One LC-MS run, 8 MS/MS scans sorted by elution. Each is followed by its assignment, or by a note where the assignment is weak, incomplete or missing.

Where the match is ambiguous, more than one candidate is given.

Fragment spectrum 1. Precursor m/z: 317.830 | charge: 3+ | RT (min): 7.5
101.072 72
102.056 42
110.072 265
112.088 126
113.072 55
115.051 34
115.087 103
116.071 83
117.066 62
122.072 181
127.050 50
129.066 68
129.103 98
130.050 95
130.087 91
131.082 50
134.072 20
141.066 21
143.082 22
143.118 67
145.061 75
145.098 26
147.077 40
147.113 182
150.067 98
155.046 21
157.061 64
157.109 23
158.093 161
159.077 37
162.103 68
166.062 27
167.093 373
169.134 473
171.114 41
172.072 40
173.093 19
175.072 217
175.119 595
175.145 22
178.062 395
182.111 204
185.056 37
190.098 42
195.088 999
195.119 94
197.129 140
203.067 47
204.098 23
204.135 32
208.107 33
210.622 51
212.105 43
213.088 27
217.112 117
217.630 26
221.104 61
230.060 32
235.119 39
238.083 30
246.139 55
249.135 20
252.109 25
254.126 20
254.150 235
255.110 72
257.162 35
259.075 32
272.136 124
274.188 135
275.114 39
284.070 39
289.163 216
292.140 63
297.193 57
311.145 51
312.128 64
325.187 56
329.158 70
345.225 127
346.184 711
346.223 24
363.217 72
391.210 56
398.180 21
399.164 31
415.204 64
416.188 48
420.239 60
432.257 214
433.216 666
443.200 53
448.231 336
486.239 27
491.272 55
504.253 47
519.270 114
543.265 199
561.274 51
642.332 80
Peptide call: GHPVGASGNR
Confidence in the match: firm, 99%
Other contenders: n/a
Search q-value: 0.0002
Assignments: 101.072 [GA-CO internal], 110.072 [H immonium], 112.088 [R-NH3 immonium], 117.066 [SG-CO internal], 127.050 [SG-H2O internal], 129.066 [GA internal], 131.082 [AS-CO internal], 141.066 [AS-H2O internal], 145.061 [SG internal], 157.109 [y1-H2O], 158.093 [y1-NH3], 159.077 [AS internal], 167.093 [a2], 169.134 [PV-CO internal], 172.072 [GN internal], 175.119 [y1], 195.088 [b2], 197.129 [PV internal], 208.107 [y4-H2O++], 217.112 [y4++], 235.119 [HP internal], 254.150 [PVG internal], 272.136 [y2-NH3], 289.163 [y2], 292.140 [b3], 325.187 [PVGA internal], 329.158 [y3-NH3], 346.184 [y3], 363.217 [a4], 391.210 [b4], 415.204 [y4-H2O], 416.188 [y4-NH3], 420.239 [a5], 433.216 [y4], 448.231 [b5], 486.239 [y5-H2O], 491.272 [a6], 504.253 [y5], 519.270 [b6], 543.265 [y6-H2O], 561.274 [y6], 642.332 [y7-H2O]

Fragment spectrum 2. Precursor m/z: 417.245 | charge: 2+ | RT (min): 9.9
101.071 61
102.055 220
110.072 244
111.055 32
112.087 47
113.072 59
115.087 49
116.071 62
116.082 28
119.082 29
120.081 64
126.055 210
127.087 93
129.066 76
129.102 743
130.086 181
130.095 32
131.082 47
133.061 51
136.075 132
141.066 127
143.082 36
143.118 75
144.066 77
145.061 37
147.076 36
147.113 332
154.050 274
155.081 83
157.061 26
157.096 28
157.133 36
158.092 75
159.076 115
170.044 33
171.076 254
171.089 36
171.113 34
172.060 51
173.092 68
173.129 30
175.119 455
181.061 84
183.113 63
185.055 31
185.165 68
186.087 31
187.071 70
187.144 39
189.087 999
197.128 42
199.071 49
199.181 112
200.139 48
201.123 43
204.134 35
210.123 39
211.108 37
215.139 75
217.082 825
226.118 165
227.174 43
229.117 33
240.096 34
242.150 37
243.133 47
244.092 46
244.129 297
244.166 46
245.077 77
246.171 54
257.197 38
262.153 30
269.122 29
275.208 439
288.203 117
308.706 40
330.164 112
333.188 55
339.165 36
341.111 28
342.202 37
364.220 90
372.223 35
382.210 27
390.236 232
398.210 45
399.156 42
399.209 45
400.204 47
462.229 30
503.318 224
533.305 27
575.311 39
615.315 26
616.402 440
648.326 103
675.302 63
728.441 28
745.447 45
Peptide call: SELIDKK via the M+1 peak
Confidence in the match: firm, 99%
Other contenders: n/a
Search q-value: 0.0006
Assignments: 102.055 [E immonium], 129.102 [y1-H2O], 130.086 [y1-NH3], 147.113 [y1], 189.087 [a2], 199.071 [b2-H2O], 217.082 [b2], 257.197 [y2-H2O], 275.208 [y2], 308.706 [y5++], 330.164 [b3], 342.202 [LID internal], 364.220 [y6-H2O++], 372.223 [y3-H2O], 390.236 [y3], 503.318 [y4], 616.402 [y5], 745.447 [y6]

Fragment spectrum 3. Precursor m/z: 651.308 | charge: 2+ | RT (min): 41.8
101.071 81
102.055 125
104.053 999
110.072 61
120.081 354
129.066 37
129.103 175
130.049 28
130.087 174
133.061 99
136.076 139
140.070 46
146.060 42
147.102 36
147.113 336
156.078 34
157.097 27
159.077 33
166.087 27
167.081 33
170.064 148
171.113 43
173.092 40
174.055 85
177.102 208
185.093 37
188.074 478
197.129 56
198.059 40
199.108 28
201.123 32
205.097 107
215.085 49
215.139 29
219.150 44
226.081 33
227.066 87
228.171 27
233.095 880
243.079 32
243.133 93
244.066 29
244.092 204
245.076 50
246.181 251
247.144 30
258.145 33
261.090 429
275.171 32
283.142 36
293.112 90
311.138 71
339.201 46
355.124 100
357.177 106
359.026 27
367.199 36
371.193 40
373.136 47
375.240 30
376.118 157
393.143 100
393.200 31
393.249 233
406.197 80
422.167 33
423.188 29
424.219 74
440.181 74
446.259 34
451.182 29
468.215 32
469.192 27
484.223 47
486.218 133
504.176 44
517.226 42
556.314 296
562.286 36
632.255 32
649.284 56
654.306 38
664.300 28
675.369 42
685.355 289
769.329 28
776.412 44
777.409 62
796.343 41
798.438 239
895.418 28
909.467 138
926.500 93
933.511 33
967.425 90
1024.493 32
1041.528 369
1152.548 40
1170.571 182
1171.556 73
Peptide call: MEDQIEYFVK
Confidence in the match: firm, 99%
Other contenders: n/a
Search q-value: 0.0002
Assignments: 101.071 [Q immonium], 102.055 [E immonium], 104.053 [M immonium], 120.081 [F immonium], 129.103 [y1-H2O], 130.087 [y1-NH3], 136.076 [Y immonium], 147.113 [y1], 215.139 [IE-CO internal], 219.150 [FV-CO internal], 227.066 [ED-H2O internal], 228.171 [y2-H2O], 233.095 [a2], 243.079 [b2-H2O], 243.133 [IE internal], 244.092 [DQ internal], 245.076 [ED internal], 246.181 [y2], 247.144 [FV internal], 261.090 [b2], 283.142 [YF-CO internal], 293.112 [EY internal], 311.138 [YF internal], 355.124 [EDQ-H2O internal], 357.177 [DQI internal], 371.193 [QIE internal], 373.136 [EDQ internal], 375.240 [y3-H2O], 376.118 [b3], 393.249 [y3], 406.197 [IEY internal], 440.181 [EYF internal], 486.218 [EDQI internal], 504.176 [b4], 556.314 [y4], 685.355 [y5], 798.438 [y6], 909.467 [y7-NH3], 926.500 [y7], 1024.493 [y8-NH3], 1041.528 [y8], 1152.548 [y9-H2O], 1170.571 [y9]

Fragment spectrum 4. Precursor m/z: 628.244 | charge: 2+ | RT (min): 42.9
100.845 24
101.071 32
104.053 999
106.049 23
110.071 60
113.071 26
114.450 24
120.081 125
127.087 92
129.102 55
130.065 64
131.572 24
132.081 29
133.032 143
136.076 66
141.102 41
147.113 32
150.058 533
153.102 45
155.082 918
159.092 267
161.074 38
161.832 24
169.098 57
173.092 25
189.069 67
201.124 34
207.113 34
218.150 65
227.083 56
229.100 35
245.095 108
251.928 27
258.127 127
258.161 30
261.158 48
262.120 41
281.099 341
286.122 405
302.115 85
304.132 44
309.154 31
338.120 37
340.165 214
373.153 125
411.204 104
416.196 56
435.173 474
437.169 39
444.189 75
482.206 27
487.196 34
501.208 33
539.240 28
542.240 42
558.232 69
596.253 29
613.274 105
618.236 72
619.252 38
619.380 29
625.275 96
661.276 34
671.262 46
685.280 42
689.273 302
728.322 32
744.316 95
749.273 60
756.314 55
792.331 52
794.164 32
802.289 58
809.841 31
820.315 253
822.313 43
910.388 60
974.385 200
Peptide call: APM[Oxidation]GAGGMMPGMM via the M+1 peak
Confidence in the match: firm, 99%
Other contenders: n/a
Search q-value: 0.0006
Assignments: 104.053 [M immonium], 127.087 [PG-CO internal], 141.102 [a2], 150.058 [y1], 155.082 [PG internal], 161.074 [GM-CO internal], 169.098 [b2], 189.069 [GM internal], 229.100 [MP internal], 245.095 [PM[Oxidation] internal], 281.099 [y2], 286.122 [MPG internal], 302.115 [PM[Oxidation]G internal], 309.154 [b4-CH4SO], 338.120 [y3], 373.153 [b4], 416.196 [a5], 435.173 [y4], 444.189 [b5], 487.196 [PM[Oxidation]GAGG internal], 501.208 [b6], 558.232 [b7], 625.275 [b8-CH4SO], 661.276 [a8], 671.262 [b8-H2O], 689.273 [b8], 756.314 [b9-CH4SO], 820.315 [b9], 910.388 [b11-CH4SO], 974.385 [b11]

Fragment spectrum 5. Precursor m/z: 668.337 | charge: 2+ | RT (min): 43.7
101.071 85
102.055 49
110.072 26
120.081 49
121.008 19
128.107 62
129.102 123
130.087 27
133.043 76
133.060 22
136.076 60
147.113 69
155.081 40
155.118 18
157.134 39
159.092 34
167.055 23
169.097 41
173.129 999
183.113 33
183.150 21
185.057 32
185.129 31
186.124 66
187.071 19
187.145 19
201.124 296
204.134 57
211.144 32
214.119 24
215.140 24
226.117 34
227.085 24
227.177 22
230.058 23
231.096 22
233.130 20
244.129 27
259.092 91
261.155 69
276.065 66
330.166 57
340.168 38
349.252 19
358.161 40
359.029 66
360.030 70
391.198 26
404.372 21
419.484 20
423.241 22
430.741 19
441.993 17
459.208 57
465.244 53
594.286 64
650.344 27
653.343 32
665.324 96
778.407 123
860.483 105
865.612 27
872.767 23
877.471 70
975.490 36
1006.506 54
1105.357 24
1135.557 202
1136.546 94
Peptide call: TVEEVLAEGFNK
Confidence in the match: good, 90%
Other contenders: n/a
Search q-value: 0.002
Assignments: 102.055 [E immonium], 120.081 [F immonium], 129.102 [y1-H2O], 130.087 [y1-NH3], 147.113 [y1], 157.134 [LA-CO internal], 173.129 [a2], 183.113 [b2-H2O], 185.129 [LA internal], 187.071 [EG internal], 201.124 [b2], 231.096 [EE-CO internal], 244.129 [y2-NH3], 259.092 [EE internal], 261.155 [y2], 330.166 [b3], 358.161 [VEE internal], 391.198 [y3-NH3], 459.208 [b4], 465.244 [y4], 594.286 [y5], 653.343 [b6-H2O], 665.324 [y6], 778.407 [y7], 877.471 [y8], 1006.506 [y9], 1135.557 [y10]

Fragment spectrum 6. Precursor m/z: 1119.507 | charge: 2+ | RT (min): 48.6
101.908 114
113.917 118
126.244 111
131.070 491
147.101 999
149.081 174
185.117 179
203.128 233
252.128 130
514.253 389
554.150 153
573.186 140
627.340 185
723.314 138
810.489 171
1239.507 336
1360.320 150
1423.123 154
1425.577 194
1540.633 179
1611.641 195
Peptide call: EIEAAIADSVAAMQDSGTSDEK
Confidence in the match: tentative, 60%
Other contenders: n/a
Assignments: 514.253 [b5], 627.340 [b6], 723.314 [y7], 1239.507 [y12], 1540.633 [y15]

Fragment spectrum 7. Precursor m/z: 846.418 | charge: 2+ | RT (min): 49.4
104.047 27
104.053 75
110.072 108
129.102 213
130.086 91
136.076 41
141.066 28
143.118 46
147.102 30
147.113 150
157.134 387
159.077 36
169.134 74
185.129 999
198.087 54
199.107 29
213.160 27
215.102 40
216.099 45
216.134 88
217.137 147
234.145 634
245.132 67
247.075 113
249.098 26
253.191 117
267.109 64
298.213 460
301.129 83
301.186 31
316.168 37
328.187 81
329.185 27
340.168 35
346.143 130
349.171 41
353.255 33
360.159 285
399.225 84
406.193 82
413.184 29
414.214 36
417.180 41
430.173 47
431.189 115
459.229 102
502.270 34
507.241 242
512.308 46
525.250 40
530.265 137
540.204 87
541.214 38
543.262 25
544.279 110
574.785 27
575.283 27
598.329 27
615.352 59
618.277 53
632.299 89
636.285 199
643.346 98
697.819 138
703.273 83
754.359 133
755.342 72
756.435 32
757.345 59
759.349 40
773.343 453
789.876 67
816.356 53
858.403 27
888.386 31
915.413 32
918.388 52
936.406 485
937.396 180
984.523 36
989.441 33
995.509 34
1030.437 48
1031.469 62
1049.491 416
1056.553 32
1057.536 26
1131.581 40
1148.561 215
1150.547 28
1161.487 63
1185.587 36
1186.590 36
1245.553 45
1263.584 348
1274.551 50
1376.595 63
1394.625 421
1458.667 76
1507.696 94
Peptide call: LAIMDVLYHETGDSK
Confidence in the match: firm, 99%
Other contenders: n/a
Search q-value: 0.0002
Assignments: 104.053 [M immonium], 110.072 [H immonium], 129.102 [y1-H2O], 130.086 [y1-NH3], 136.076 [Y immonium], 141.066 [TG-H2O internal], 147.113 [y1], 157.134 [a2], 159.077 [TG internal], 185.129 [b2], 213.160 [VL internal], 215.102 [DV internal], 216.134 [y2-H2O], 217.137 [IM-CO internal], 234.145 [y2], 245.132 [IM internal], 247.075 [MD internal], 249.098 [HE-H2O internal], 267.109 [HE internal], 298.213 [b3], 301.129 [YH internal], 316.168 [AIM internal], 328.187 [DVL internal], 346.143 [MDV internal], 349.171 [y3], 360.159 [IMD internal], 406.193 [y4], 414.214 [LYH internal], 430.173 [YHE internal], 459.229 [IMDV internal], 507.241 [y5], 525.250 [y9++], 544.279 [b5], 574.785 [y10++], 575.283 [y10++ 13C], 615.352 [a6], 618.277 [y6-H2O], 632.299 [y11++], 636.285 [y6], 643.346 [b6], 697.819 [y12++], 754.359 [y13++], 756.435 [b7], 773.343 [y7], 789.876 [y14++], 918.388 [y8-H2O], 936.406 [y8], 1031.469 [y9-H2O], 1049.491 [y9], 1056.553 [b9], 1148.561 [y10], 1185.587 [b10], 1186.590 [b10 13C], 1263.584 [y11], 1394.625 [y12], 1507.696 [y13]

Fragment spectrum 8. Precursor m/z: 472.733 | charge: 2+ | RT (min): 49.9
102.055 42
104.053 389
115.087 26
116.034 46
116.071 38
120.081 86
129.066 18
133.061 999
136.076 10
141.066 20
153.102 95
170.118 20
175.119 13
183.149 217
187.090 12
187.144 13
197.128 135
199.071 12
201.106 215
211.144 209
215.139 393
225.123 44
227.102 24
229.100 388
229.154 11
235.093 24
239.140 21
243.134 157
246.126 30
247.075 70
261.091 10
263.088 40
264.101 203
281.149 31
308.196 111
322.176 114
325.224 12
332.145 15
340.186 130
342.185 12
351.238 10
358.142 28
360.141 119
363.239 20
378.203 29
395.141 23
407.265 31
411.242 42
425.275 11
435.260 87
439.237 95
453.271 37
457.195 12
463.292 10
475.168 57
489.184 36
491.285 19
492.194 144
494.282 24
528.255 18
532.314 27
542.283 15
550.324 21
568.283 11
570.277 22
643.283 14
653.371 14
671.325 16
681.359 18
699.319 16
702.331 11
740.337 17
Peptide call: ELPLPMMN
Confidence in the match: firm, 99%
Other contenders: n/a
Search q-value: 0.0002
Assignments: 102.055 [a1], 104.053 [M immonium], 116.034 [y1-NH3], 133.061 [y1], 183.149 [LP-CO internal], 201.106 [PM-CO internal], 211.144 [LP internal], 215.139 [a2], 225.123 [b2-H2O], 229.100 [PM internal], 235.093 [MM-CO internal], 243.134 [b2], 247.075 [y2-NH3], 263.088 [MM internal], 264.101 [y2], 308.196 [PLP internal], 322.176 [b3-H2O], 340.186 [b3], 342.185 [LPM internal], 360.141 [PMM internal], 395.141 [y3], 425.275 [a4], 435.260 [b4-H2O], 439.237 [PLPM internal], 453.271 [b4], 475.168 [y4-NH3], 492.194 [y4], 532.314 [b5-H2O], 550.324 [b5], 570.277 [PLPMM internal], 653.371 [a6], 681.359 [b6], 702.331 [y6]

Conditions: Digestion: trypsin. Fragment spectra were generated by HCD and measured on Q Exactive HF.